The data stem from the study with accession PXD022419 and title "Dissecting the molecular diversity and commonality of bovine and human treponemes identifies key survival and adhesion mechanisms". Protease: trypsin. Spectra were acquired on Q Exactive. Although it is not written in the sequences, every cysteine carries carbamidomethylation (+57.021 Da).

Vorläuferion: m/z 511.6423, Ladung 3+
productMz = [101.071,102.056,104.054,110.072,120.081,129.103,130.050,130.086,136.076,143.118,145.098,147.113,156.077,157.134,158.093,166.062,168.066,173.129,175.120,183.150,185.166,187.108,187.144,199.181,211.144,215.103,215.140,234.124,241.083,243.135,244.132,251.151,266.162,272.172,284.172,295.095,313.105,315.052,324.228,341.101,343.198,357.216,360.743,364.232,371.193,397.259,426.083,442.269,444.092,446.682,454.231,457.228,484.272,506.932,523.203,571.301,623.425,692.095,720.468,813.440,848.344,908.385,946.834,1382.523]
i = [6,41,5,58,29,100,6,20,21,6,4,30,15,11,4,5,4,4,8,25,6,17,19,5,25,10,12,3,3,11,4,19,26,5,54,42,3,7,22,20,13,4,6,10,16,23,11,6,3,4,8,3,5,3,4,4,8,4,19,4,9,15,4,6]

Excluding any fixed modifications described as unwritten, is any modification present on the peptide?
Negative.

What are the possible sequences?
VKDVLEEPLIIHK
Reliability: 0.99

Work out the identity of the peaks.
ion	m/z
imm(E)	102.056
imm(H)	110.072
y1-H2O	129.103
y1-NH3	130.086
y1	147.113
b2-NH3	211.144
y2-H2O	266.162
y2	284.172
PLI internal	324.228
b3	343.198
y6 2+	360.743
IIH internal	364.232
y3	397.259
b4	442.269
DVLE internal	457.228
y5	623.425
y6	720.468
b7	813.440

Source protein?
ABC transporter ATP-binding protein (FUT82_05575, A0AAE6ISG5, Treponema phagedenis), residues 130 to 142; number of other genes with the same peptide: 1.